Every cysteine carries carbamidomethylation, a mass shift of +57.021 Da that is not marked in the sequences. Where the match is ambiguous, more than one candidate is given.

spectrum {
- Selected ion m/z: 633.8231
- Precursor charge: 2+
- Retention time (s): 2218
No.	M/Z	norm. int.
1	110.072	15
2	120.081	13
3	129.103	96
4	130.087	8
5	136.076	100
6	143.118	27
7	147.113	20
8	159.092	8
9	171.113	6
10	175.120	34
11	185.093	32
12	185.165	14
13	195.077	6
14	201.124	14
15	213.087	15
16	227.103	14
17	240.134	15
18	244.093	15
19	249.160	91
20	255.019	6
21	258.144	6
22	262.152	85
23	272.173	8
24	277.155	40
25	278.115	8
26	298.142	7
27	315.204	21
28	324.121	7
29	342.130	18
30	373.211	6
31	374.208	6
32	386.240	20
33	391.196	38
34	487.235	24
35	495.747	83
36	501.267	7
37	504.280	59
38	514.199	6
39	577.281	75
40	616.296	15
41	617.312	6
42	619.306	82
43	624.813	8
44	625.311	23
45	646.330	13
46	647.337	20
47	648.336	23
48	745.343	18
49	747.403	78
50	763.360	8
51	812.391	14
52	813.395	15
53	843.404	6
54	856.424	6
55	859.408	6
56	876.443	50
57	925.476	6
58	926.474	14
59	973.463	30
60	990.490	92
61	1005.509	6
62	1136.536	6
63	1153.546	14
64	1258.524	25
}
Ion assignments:
175.120,y1
262.152,y2
504.280,y4
619.306,y5
747.403,y6
374.208,y6^2
990.490,y8
495.747,y8^2
1153.546,y9
577.281,y9^2
277.155,b2
391.196,b3
648.336,b5
763.360,b6
876.443,b7
973.463,y8-17
487.235,y8-17^2
1136.536,y9-17
249.160,a2
624.813,precursor-18^2
625.311,precursor-17^2
240.134,internal EK-18
244.093,internal NE
258.144,internal EK
278.115,internal YN
136.076,Y immonium
Leading candidate: LYNEKDIESR, probability 0.99
Chemical formula: C54H87N15O20; Calculated mass: 1265.6252 Da; Share of listed intensity explained: 66%; Bonds covered: 9 of 9; Organism: Homo sapiens; Precursor neutral mass: 1265.632 Da; Residues whose order the peaks leave open: none

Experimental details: Sampled organism(s): Homo sapiens. Note that fragmentation was by HCD.